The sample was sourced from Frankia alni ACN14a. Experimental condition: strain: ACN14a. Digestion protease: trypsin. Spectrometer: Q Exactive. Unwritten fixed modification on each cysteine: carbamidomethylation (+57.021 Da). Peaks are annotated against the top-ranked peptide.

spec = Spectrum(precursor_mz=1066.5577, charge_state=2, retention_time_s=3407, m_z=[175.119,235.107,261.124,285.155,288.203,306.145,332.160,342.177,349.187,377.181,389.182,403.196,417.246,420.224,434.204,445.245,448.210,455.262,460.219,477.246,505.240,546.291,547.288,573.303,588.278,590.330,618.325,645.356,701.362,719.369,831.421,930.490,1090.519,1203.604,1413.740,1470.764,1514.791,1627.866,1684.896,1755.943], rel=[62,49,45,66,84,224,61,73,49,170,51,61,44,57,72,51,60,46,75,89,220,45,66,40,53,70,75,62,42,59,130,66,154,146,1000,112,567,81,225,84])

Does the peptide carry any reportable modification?
The answer is no.

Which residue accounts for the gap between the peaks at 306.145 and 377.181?
Gap: 71.036 | Match: alanine (A) | Residue mass: 71.037

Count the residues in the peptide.
20 residues long.

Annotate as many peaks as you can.
y12 = 1413.740, y13 = 1514.791, y15 = 1684.896, b3 = 306.145, b6 = 505.240, b4 = 377.181, y9 = 1090.519, y10 = 1203.604, y7 = 831.421, a6 = 477.246, y16 = 1755.943, y2 = 288.203, y14 = 1627.866, b7 = 618.325, a7 = 590.330, y8 = 930.490, y1 = 175.119, y5 = 645.356, b8 = 719.369, internal-AY = 235.107, a4 = 349.187, y4 = 546.291, y3 = 417.246, b8-18 = 701.362

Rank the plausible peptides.
AAYAAGITPILCVGEVEEIR, probability 99%

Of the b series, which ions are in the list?
b3, b4, b6, b7 and b8.

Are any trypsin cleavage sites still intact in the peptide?
No.